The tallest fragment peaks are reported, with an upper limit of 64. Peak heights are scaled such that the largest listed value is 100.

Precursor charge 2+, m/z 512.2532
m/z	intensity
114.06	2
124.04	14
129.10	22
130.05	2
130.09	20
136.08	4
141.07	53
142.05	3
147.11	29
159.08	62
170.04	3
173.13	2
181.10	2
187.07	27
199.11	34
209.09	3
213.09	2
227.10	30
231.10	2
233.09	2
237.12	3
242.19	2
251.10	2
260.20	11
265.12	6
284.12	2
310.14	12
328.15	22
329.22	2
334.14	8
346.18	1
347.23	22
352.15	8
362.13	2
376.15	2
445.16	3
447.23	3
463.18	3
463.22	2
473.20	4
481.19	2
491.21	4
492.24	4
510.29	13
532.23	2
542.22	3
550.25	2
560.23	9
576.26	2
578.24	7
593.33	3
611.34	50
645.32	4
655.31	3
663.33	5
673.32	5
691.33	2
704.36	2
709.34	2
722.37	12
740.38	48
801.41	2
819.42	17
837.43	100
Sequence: GEPETYSLK
Estimated probability: 0.99
PTMs: none
Molecular formula: C45H70N10O17
Monoisotopic mass: 1022.4920 Da
Cleavages seen: 7 of 8
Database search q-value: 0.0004
Neutral mass: 1022.492 Da
Residues the ladder does not order: G1-E2
What each peak is: 129.10 y1-H2O, 130.09 y1-NH3, 136.08 immonium Y, 147.11 y1, 159.08 a2, 187.07 b2, 199.11 internal EP-CO, 209.09 internal EP-H2O, 213.09 internal ET-H2O, 227.10 internal EP, 231.10 internal ET, 233.09 internal YS-H2O, 237.12 internal TY-CO, 242.19 y2-H2O, 251.10 internal YS, 260.20 y2, 265.12 internal TY, 284.12 b3, 310.14 internal PET-H2O, 328.15 internal PET, 329.22 y3-H2O, 334.14 internal TYS-H2O, 347.23 y3, 352.15 internal TYS, 481.19 internal ETYS, 491.21 internal PETY, 510.29 y4, 578.24 internal PETYS, 593.33 y5-H2O, 611.34 y5, 691.33 internal PETYSL, 722.37 y6-H2O, 740.38 y6, 819.42 y7-H2O, 837.43 y7

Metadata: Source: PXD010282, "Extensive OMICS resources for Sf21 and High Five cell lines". Species listed for the study: Spodoptera frugiperda and Trichoplusia ni. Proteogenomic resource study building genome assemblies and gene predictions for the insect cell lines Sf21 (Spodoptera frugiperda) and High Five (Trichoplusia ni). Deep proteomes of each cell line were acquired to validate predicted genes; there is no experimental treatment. Peptides were produced with trypsin as the protease. The software merged each recognised isotope cluster into one peak at charge 1.